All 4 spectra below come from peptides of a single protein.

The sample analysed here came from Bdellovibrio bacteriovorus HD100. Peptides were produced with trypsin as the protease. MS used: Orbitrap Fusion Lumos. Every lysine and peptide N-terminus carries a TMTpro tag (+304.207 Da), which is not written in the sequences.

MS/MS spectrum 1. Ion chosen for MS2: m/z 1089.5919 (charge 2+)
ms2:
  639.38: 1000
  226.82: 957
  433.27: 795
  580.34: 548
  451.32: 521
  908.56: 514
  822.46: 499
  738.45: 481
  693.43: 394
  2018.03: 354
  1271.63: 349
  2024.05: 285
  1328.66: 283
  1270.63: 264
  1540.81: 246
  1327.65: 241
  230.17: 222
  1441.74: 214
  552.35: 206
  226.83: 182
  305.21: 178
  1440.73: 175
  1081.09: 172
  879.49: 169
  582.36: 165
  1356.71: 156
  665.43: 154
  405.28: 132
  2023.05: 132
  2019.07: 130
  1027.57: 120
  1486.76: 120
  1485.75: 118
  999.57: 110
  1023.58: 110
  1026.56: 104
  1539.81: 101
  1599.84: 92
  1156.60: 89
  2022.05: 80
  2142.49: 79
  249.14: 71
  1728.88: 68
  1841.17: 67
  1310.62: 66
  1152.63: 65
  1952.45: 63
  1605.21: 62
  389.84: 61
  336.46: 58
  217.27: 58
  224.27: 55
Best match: QFIEGFEDGIVGMK (confidence 99%)
Ions assigned:
mz,ion
305.21,intact tag
405.28,a1
433.27,b1
451.32,y1
552.35,a2
580.34,b2
582.36,y2
639.38,y3
665.43,a3
693.43,b3
738.45,y4
822.46,b4
879.49,b5
908.56,y6
1023.58,y7
1026.56,b6
1027.57,b6 isotope
1081.09,parent-NH3^2
1152.63,y8
1270.63,b8
1271.63,b8 isotope
1310.62,b9-NH3
1327.65,b9
1328.66,b9 isotope
1356.71,y10
1440.73,b10
1441.74,b10 isotope
1485.75,y11
1486.76,y11 isotope
1539.81,b11
1728.88,y13-NH3

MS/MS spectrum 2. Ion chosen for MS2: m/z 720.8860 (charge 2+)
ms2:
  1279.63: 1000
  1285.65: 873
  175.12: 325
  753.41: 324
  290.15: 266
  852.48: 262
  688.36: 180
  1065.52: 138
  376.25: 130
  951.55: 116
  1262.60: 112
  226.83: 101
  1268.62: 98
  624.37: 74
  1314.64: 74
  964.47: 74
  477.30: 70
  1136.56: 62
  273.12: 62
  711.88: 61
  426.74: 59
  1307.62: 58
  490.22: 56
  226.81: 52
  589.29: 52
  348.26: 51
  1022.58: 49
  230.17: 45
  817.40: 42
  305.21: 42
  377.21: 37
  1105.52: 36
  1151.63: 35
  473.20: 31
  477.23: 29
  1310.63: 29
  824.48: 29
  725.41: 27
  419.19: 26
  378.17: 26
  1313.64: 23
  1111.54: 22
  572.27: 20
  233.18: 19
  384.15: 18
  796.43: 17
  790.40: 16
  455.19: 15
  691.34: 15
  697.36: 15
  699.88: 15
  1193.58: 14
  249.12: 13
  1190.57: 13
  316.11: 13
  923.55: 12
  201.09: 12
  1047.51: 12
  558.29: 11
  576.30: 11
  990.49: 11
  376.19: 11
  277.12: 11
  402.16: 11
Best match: ATFEVVAEDR (confidence 99%)
Ions assigned:
mz,ion
175.12,y1
201.09,int AE
249.12,int TF
273.12,y2-NH3
277.12,int FE
290.15,y2
305.21,intact tag
316.11,int AED
348.26,a1
376.19,int FEV
376.25,b1
378.17,int TFE
402.16,y3-NH3
419.19,y3
473.20,y4-NH3
477.23,int TFEV
477.30,b2
490.22,y4
572.27,y5-NH3
589.29,y5
624.37,b3
688.36,y6
711.88,parent-H2O^2
725.41,a4
753.41,b4
817.40,y7
824.48,a5
852.48,b5
923.55,a6
951.55,b6
964.47,y8
1022.58,b7
1047.51,y9-H2O
1065.52,y9
1151.63,b8

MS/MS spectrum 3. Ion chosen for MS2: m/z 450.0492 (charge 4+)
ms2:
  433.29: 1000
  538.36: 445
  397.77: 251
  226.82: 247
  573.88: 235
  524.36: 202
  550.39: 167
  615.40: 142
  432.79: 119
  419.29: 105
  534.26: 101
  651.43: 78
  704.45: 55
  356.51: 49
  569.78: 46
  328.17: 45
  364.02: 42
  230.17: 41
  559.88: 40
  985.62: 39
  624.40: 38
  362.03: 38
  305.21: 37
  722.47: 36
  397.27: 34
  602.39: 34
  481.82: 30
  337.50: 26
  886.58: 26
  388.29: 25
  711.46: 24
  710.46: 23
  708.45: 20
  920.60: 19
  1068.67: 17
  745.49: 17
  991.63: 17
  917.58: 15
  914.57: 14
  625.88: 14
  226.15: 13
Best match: GKAPLATVK (confidence 99%)
Ions assigned:
mz,ion
305.21,intact tag
397.77,b2^2
433.29,b3^2
481.82,b4^2
538.36,b5^2
550.39,y2
573.88,b6^2
615.40,b7-H2O^2
624.40,b7^2
651.43,y3
722.47,y4

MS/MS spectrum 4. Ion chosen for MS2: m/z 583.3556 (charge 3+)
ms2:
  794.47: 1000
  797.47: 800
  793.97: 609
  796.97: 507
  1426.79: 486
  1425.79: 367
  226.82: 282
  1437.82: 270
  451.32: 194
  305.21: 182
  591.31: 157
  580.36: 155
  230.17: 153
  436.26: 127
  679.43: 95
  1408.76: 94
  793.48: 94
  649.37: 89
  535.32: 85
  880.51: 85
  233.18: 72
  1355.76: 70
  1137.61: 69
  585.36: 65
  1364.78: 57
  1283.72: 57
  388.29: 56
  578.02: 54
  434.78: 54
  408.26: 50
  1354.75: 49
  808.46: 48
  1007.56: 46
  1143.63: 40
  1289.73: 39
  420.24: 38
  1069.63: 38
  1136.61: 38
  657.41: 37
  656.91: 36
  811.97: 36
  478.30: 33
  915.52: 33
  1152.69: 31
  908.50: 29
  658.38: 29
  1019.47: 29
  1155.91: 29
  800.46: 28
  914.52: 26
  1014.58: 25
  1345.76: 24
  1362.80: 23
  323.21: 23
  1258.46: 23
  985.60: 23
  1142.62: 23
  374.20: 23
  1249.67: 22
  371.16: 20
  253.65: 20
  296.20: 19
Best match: MKSNVEK (confidence 99%)
Ions assigned:
mz,ion
305.21,intact tag
408.26,a1
434.78,b2^2
436.26,b1
451.32,y1
478.30,b3^2
535.32,b4^2
580.36,y2
649.37,b6^2
656.91,y6^2
679.43,y3
793.48,y4
880.51,y5
1069.63,b4

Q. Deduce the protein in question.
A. Trigger factor (tig, Q6MH01).

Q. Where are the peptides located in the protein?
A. MKSNVEK (1-7), GKAPLATVK (47-55), ATFEVVAEDR (149-158), QFIEGFEDGIVGMK (195-208).

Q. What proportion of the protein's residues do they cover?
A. Covered residues: 40/437 (9%).